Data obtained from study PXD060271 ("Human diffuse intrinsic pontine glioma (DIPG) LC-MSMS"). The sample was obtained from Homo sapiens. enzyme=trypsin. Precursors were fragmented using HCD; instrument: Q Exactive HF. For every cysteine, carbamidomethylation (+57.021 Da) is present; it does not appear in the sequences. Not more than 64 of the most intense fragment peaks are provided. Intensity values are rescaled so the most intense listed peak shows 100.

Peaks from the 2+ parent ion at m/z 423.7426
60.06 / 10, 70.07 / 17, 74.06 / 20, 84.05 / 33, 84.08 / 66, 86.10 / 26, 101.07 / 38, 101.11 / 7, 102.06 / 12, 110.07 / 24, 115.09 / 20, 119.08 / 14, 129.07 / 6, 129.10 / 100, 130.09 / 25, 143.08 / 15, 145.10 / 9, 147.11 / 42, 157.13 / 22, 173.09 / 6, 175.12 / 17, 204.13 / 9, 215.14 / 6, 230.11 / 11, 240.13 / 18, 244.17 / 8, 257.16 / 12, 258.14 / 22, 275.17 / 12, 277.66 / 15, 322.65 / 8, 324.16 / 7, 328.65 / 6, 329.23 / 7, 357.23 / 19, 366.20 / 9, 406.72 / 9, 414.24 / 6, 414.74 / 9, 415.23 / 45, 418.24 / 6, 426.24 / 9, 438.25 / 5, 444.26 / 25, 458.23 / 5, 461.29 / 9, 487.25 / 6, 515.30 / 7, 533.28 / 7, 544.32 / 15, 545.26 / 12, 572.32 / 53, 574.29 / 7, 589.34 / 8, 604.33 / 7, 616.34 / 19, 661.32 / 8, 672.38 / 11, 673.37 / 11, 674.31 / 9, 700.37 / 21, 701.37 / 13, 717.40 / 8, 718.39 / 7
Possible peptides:
1) RSISQQK, firm
Modifications: none | Molecular formula: C34H63N13O12 | Source protein: Apoptotic chromatin condensation inducer in the nucleus (ACIN1, Q9UKV3) | Protein positions: 980-986 | Precursor neutral mass: 845.471 Da | Order not fixed by the main ion series: R1-I3
Peak labels: 84.05 [Imm-Q-17]; 84.08 [Imm-K-17]; 86.10 [Imm-L/I]; 101.07 [Imm-Q]; 101.11 [Imm-K]; 129.10 [y1-18]; 130.09 [y1-17]; 147.11 [y1]; 257.16 [y2-18]; 258.14 [y2-17]; 275.17 [y2]; 277.66 [b5-18^2]; 329.23 [a3]; 357.23 [b3]; 414.74 [prec-18^2]; 415.23 [prec-17^2]; 426.24 [b4-18]; 444.26 [b4]; 544.32 [a5]; 572.32 [b5]; 672.38 [a6]; 700.37 [b6]